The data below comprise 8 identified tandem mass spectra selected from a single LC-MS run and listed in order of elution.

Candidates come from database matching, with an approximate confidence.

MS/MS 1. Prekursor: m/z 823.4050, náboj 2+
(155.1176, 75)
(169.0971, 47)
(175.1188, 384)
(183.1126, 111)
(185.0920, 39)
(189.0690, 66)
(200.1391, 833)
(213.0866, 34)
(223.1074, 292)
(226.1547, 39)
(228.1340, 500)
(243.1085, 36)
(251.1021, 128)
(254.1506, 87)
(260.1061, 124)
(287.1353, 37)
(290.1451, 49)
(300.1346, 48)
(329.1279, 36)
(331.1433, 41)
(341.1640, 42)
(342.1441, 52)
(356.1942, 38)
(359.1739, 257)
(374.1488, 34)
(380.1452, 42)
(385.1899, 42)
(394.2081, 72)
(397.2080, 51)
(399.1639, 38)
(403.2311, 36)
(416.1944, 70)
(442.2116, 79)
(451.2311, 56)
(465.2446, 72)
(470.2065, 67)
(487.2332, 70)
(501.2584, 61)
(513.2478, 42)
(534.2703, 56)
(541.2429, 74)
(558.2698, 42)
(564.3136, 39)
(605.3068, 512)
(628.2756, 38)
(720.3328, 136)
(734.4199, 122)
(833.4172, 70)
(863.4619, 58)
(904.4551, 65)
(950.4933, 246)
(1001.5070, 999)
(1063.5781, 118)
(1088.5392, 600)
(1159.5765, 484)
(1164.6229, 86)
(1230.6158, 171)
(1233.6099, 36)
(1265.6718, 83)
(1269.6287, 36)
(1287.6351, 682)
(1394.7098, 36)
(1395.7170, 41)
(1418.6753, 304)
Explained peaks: 175.1188 is y1 +R | 290.1451 is y2 +D | 403.2311 is y3 +I | 534.2703 is y4 +M | 605.3068 is y5 +A | 720.3328 is y6 +D | 833.4172 is y7 +I | 904.4551 is y8 +A | 1001.5070 is y9 +P | 501.2584 is y9(2+) | 1088.5392 is y10 +S | 1159.5765 is y11 +A | 1230.6158 is y12 +A | 1287.6351 is y13 +G | 1418.6753 is y14 +M | 228.1340 is b2 +NL | 359.1739 is b3 +M | 416.1944 is b4 +G | 487.2332 is b5 +A | 558.2698 is b6 +A | 1269.6287 is y13-18 | 341.1640 is b3-18 | 342.1441 is b3-17 | 470.2065 is b5-17 | 541.2429 is b6-17 | 628.2756 is b7-17 | 200.1391 is a2 | 169.0971 is int(PA) | 185.0920 is int(SP) | 189.0690 is int(MG) | 260.1061 is int(MGA) | 287.1353 is int(GAAS) | 331.1433 is int(MGAA) | 397.2080 is int(PAID)
Sequences that fit:
1. NLMGAASPAIDAMIDR (confidence 99%)
Elemental formula: C68H116N20O23S2 | Precursor mass error: -0.6 ppm | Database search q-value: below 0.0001 | Organism: Ruegeria pomeroyi

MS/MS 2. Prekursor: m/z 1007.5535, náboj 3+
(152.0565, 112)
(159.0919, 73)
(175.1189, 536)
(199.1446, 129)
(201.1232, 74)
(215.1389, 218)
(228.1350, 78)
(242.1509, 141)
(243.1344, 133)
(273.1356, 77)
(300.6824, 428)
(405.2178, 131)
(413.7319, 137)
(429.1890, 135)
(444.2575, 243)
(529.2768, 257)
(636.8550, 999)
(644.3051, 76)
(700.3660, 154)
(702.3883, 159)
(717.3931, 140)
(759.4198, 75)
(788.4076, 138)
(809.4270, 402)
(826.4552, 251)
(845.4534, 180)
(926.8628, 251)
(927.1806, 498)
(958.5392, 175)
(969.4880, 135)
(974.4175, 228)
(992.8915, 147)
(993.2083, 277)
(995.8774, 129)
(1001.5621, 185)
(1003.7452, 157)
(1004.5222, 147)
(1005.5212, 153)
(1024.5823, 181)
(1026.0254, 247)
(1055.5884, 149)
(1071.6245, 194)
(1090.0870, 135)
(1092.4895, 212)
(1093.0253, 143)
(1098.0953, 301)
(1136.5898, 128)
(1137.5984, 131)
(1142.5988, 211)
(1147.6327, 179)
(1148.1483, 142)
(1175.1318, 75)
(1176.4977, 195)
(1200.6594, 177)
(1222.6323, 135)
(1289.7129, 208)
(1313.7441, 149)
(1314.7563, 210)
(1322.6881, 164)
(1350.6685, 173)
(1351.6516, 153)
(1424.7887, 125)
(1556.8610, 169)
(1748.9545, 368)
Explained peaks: 175.1189 is y1 +R | 444.2575 is y4 +PAT | 300.6824 is y5(2+) +R | 826.4552 is y7 +PE | 413.7319 is y7(2+) | 636.8550 is y11(2+) | 1147.6327 is y21(2+) | 243.1344 is b2 +LE | 1024.5823 is b10 | 1748.9545 is b17 | 809.4270 is y7-17 | 405.2178 is y7-17(2+) | 1142.5988 is y10-17 | 702.3883 is b14-18(2+) | 759.4198 is b15-17(2+) | 215.1389 is a2 | 1001.5621 is precursor-18(3+) | 201.1232 is int(SL)
Sequences that fit:
1. LEGSAIRVPTPNVSLVDLSFVPERPATR (confidence 90%)
Elemental formula: C134H222N38O41 | Precursor mass error: -2.2 ppm | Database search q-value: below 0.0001 | Organism: Ruegeria pomeroyi

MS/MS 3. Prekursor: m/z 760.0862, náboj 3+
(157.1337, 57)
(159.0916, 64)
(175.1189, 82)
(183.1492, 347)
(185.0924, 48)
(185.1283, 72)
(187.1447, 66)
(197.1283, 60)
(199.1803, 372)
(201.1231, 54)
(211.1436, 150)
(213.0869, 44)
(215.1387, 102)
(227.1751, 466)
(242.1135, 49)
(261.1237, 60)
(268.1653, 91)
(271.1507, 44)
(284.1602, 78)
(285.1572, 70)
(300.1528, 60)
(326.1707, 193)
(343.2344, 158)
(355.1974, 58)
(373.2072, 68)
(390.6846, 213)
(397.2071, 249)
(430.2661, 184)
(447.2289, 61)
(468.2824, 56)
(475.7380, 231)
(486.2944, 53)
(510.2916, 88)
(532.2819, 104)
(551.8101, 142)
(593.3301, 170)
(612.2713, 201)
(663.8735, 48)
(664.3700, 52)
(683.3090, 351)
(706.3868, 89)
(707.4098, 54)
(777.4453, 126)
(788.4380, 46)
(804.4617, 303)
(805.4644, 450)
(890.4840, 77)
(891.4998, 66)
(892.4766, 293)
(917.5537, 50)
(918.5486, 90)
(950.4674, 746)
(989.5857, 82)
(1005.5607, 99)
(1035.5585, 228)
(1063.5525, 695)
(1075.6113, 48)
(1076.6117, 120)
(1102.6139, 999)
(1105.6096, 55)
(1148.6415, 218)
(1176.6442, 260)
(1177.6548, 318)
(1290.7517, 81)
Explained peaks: 343.2344 is y3 +PVK | 430.2661 is y4 +S | 593.3301 is y5 +Y | 777.4453 is y7 +AI | 892.4766 is y8 +D | 1005.5607 is y9 +I | 1102.6139 is y10 +P | 551.8101 is y10(2+) | 891.4998 is y17(2+) | 271.1507 is b2 +NR | 612.2713 is b5 +PED | 683.3090 is b6 +A | 390.6846 is b7(2+) +P | 447.2289 is b8(2+) +I | 950.4674 is b9 +G | 475.7380 is b9(2+) | 1063.5525 is b10 +L | 532.2819 is b10(2+) | 1176.6442 is b11 +I | 1035.5585 is a10 | 1148.6415 is a11 | 157.1337 is int(AI-28) | 183.1492 is int(PI-28) | 185.0924 is int(SP) | 185.1283 is int(AI) | 197.1283 is int(PV) | 199.1803 is int(LI-28) | 211.1436 is int(PI) | 227.1751 is int(LI) | 268.1653 is int(PIG) | 284.1602 is int(SPV) | 300.1528 is int(IDA) | 326.1707 is int(PID) | 397.2071 is int(DAPI) | 510.2916 is int(PIDAI) | 1177.6548 is b11 iso1
Sequences that fit:
1. NRPEDAPIGLIPIDAIYSPVK (confidence 99%)
Elemental formula: C104H168N26O31 | Precursor mass error: -0.0 ppm | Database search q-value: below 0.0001 | Organism: Ruegeria pomeroyi

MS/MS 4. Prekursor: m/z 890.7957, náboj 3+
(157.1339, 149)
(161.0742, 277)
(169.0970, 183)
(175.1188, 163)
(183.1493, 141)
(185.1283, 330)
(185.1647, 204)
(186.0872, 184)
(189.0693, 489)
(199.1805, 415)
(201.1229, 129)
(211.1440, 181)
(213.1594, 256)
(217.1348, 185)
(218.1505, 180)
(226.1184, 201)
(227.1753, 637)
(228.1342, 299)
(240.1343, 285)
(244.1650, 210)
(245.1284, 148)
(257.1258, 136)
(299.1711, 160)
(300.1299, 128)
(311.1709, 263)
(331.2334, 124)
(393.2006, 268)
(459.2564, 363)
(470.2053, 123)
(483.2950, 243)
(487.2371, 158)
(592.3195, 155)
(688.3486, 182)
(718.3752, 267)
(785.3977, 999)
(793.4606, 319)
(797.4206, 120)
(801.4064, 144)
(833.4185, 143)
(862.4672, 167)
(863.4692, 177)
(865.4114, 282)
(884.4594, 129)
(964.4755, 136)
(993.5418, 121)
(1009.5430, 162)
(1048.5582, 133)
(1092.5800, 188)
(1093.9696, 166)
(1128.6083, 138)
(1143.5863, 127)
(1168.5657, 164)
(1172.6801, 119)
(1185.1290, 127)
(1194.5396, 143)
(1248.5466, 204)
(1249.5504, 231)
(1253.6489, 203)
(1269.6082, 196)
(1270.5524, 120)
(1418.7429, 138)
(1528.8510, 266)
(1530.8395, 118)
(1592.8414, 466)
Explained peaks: 218.1505 is y2 +AK | 331.2334 is y3 +L | 718.3752 is y7 | 865.4114 is y8 +M(ox) | 964.4755 is y9 +V | 1168.5657 is y11 +GF | 1269.6082 is y12 +T | 1592.8414 is y15 +PLL | 1092.5800 is y21(2+) | 1185.1290 is y23(2+) +NA | 189.0693 is b2 +GM | 487.2371 is b5 +LNA | 201.1229 is y2-17 | 801.4064 is y8-64 | 1048.5582 is y20-17(2+) | 470.2053 is b5-17 | 1253.6489 is b25-18(2+) | 161.0742 is a2 | 257.1258 is int(NAA) | 299.1711 is int(LNA)
Sequences that fit:
1. GMLNAAQIAAHPLLTGFVM(ox)GTNDLAK (confidence 90%)
Elemental formula: C117H192N32O35S2 | Precursor mass error: -0.6 ppm | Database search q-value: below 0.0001 | Organism: Ruegeria pomeroyi

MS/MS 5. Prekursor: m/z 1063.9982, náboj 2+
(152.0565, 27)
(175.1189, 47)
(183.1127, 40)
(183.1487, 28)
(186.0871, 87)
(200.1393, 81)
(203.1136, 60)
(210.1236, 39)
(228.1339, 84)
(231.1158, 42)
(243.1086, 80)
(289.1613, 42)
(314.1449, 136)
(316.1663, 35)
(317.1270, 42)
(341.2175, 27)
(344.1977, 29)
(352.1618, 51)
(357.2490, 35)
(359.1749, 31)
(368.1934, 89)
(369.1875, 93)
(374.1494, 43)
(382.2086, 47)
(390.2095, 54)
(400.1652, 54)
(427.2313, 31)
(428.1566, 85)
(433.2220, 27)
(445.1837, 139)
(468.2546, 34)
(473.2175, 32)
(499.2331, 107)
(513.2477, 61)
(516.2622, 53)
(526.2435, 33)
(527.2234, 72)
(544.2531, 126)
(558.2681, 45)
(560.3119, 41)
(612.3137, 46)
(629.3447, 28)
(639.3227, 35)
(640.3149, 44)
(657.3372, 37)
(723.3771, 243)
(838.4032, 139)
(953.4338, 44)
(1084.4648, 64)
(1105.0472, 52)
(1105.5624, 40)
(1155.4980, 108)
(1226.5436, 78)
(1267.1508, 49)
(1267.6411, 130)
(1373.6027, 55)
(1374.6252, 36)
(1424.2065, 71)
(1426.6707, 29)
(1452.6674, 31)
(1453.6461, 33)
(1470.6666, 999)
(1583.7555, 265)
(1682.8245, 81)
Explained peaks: 175.1189 is y1 +R | 289.1613 is y3 +GG | 390.2095 is y4 +T | 560.3119 is y6 +GI | 723.3771 is y7 +Y | 838.4032 is y8 +D | 953.4338 is y9 +D | 1084.4648 is y10 +M | 1155.4980 is y11 +A | 1226.5436 is y12 +A | 1373.6027 is y13 +F | 1470.6666 is y14 +P | 1583.7555 is y15 +L | 1682.8245 is y16 +V | 186.0871 is b3 +AGG | 314.1449 is b4 +Q | 445.1837 is b5 +M | 544.2531 is b6 +V | 657.3372 is b7 +L | 1452.6674 is y14-18 | 1453.6461 is y14-17 | 428.1566 is b5-17 | 526.2435 is b6-18 | 527.2234 is b6-17 | 639.3227 is b7-18 | 640.3149 is b7-17 | 516.2622 is a6 | 629.3447 is a7 | 231.1158 is int(MV) | 243.1086 is int(GGQ) | 316.1663 is int(PFA) | 317.1270 is int(GQM) | 344.1977 is int(MVL) | 359.1749 is int(QMV) | 374.1494 is int(GGQM)
Sequences that fit:
1. AGGQMVLPFAAMDDYGITGGR (confidence 99%)
Elemental formula: C92H143N25O29S2 | Precursor mass error: -5.0 ppm | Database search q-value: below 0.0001 | Organism: Ruegeria pomeroyi

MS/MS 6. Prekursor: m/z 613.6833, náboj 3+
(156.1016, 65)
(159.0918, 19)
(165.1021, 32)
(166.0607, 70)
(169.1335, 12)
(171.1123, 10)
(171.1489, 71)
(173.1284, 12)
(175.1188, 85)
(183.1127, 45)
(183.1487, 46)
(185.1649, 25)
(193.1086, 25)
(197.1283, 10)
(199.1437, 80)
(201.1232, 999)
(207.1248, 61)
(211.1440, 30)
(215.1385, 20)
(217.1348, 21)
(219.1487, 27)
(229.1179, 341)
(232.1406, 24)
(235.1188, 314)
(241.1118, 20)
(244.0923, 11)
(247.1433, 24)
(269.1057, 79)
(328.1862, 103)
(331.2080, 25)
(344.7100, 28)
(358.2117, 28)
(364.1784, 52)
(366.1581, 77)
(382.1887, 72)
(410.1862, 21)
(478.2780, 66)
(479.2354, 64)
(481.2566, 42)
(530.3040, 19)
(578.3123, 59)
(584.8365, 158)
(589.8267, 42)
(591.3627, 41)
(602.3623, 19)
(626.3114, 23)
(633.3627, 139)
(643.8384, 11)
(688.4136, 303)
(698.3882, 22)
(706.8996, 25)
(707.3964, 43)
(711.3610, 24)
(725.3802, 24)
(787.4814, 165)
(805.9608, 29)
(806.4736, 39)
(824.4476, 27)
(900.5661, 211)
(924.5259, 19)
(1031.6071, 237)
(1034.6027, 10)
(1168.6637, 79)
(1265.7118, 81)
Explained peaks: 175.1188 is y1 +R | 232.1406 is y2 +G | 331.2080 is y3 +V | 478.2780 is y4 +F | 591.3627 is y5 +L | 688.4136 is y6 +P | 344.7100 is y6(2+) | 787.4814 is y7 +V | 900.5661 is y8 +I | 1031.6071 is y9 +M | 1168.6637 is y10 +H | 584.8365 is y10(2+) | 1265.7118 is y11 +P | 633.3627 is y11(2+) | 706.8996 is y12(2+) +F | 805.9608 is y14(2+) +VV | 229.1179 is b2 +DI | 328.1862 is b3 +V | 698.3882 is y12-17(2+) | 201.1232 is a2 | 169.1335 is int(VP-28) | 171.1489 is int(VV-28) | 183.1487 is int(PL-28) | 197.1283 is int(VP) | 199.1437 is int(VV) | 207.1248 is int(PH-28) | 211.1440 is int(PL) | 219.1487 is int(VF-28) | 235.1188 is int(PH) | 241.1118 is int(HM-28) | 247.1433 is int(VF) | 269.1057 is int(HM) | 358.2117 is int(PLF) | 366.1581 is int(PHM) | 382.1887 is int(FPH) | 481.2566 is int(VFPH) | 578.3123 is int(PHMIV) | 707.3964 is y12(2+) iso1
Sequences that fit:
1. DIVVFPHMIVPLFVGR (confidence 99%)
Elemental formula: C89H139N21O19S | Precursor mass error: +0.2 ppm | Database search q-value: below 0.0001 | Organism: Ruegeria pomeroyi

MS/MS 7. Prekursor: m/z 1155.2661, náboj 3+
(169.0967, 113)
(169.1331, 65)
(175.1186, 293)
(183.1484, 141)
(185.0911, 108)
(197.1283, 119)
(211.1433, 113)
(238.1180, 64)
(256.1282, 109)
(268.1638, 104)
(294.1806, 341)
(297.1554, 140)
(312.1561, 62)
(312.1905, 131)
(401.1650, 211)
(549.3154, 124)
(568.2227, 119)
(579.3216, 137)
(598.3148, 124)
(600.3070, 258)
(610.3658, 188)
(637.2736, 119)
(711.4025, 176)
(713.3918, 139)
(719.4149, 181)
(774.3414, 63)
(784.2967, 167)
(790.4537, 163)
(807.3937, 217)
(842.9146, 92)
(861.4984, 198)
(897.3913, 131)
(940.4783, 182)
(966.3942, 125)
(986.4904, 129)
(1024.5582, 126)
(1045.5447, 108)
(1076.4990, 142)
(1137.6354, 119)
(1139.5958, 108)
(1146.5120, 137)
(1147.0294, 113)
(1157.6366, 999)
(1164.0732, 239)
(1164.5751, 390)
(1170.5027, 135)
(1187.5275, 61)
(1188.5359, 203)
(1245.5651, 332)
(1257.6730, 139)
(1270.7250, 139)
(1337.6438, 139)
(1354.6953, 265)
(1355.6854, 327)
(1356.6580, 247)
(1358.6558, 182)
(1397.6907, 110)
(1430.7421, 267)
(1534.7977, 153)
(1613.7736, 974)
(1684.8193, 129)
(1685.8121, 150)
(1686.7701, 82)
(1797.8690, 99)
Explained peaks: 175.1186 is y1 +R | 549.3154 is y4 +NFI | 719.4149 is y6 +GL | 790.4537 is y7 +A | 861.4984 is y8 +A | 1157.6366 is y11 +PAQ | 579.3216 is y11(2+) | 1270.7250 is y12 +L | 1430.7421 is y13 +C(cam) | 1164.0732 is y21(2+) | 598.3148 is b7 | 711.4025 is b8 +I | 1024.5582 is b11 +VVD | 1137.6354 is b12 +L | 297.1554 is int(PAQ) | 568.2227 is int(PPEED) | 1164.5751 is y21(2+) iso1
Sequences that fit:
1. AAGIDGLIVVDLPPEEDSELC(cam)LPAQAAGLNFIR (confidence 90%)
Elemental formula: C153H247N39O50S | Precursor mass error: +1.7 ppm | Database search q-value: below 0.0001 | Organism: Ruegeria pomeroyi

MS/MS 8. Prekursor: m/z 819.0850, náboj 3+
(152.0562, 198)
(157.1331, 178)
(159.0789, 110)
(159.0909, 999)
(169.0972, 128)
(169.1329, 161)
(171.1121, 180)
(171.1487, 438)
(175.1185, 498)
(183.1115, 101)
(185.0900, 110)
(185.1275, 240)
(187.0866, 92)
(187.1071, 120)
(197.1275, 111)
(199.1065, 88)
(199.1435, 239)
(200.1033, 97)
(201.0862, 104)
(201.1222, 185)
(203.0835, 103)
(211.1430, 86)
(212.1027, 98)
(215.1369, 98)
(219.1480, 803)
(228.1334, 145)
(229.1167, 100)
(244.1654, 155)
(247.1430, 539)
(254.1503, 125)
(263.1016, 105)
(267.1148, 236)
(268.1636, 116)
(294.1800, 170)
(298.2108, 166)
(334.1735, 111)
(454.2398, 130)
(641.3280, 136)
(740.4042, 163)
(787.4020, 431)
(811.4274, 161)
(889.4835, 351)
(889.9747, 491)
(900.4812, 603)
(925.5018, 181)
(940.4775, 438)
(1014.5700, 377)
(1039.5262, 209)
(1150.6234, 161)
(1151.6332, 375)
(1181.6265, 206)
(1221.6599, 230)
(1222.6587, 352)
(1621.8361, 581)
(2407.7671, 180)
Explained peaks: 175.1185 is y1 +R | 787.4020 is y8 | 900.4812 is y9 +L | 1150.6234 is y11 +HI | 1221.6599 is y12 +A | 889.4835 is y18(2+) | 1039.5262 is y21(2+) +DNA | 247.1430 is b2 +VF | 219.1480 is a2 | 200.1033 is int(AGA) | 228.1334 is int(GAV)
Sequences that fit:
1. VFMDNAGAVETVAHILAEAAQAAR (confidence 90%)
Elemental formula: C106H171N31O34S | Precursor mass error: +0.3 ppm | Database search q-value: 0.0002 | Organism: Ruegeria pomeroyi
Looks chimeric with: VVVAYEPVWAIGTGLVPTLEQIAEVHDTLR (4+), giving 199.1435 is b2 | 298.2108 is b3 | 641.3280 is y5 | 740.4042 is y6 | 940.4775 is y8 | 1181.6265 is y10 | 1621.8361 is y14

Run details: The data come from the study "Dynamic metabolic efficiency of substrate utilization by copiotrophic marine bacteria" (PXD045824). Species listed for the study: Alteromonas macleodii and Ruegeria pomeroyi DSS-3. Experimental condition: strain: DSS-3; material: cells; medium: glucose + acetate. Proteins were digested with trypsin. MS/MS acquired on Orbitrap Fusion.